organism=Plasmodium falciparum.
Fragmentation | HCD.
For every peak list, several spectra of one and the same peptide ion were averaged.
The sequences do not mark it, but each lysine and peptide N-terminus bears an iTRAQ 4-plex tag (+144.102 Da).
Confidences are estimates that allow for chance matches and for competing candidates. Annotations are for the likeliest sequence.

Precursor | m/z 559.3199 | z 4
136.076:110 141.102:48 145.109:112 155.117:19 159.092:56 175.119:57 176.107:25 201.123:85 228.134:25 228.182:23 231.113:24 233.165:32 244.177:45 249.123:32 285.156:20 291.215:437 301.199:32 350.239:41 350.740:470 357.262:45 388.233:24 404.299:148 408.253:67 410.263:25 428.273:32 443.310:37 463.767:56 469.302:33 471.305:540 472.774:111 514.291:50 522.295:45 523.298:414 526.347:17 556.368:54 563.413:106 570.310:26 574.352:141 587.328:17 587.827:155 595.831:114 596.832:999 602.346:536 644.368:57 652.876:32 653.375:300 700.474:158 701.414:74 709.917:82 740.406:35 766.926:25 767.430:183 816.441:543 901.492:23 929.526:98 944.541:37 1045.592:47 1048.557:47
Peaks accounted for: 291.22 [y1 +K]; 563.41 [y2 +K]; 700.47 [y3 +H]; 350.74 [y3 2+]; 408.25 [y4 2+ +D]; 944.54 [y5 +E]; 472.77 [y5 2+]; 1045.59 [y6 +T]; 523.30 [y6 2+]; 596.83 [y7 2+ +F]; 653.38 [y8 2+ +I]; 709.92 [y9 2+ +L]; 767.43 [y10 2+ +D]; 244.18 [b1 +V]; 357.26 [b2 +L]; 471.31 [b3 +N]; 602.35 [b4 +M]; 701.41 [b5 +V]; 816.44 [b6 +D]; 929.53 [b7 +L]; 463.77 [y5-H2O 2+]; 514.29 [y6-H2O 2+]; 587.83 [y7-H2O 2+]; 644.37 [y8-H2O 2+]; 443.31 [a3]; 574.35 [a4]; 228.13 [int(LN)]; 231.11 [int(MV)]; 249.12 [int(FT)]; 410.26 [int(HK)]; 145.11 [tag ion]
Best match: VLNMVDLIFTEDHKK
Estimated probability: 0.99
Chemical formula: C93[13C]9H168N23[15N]3O27S
Monoisotopic mass: 2233.2506 Da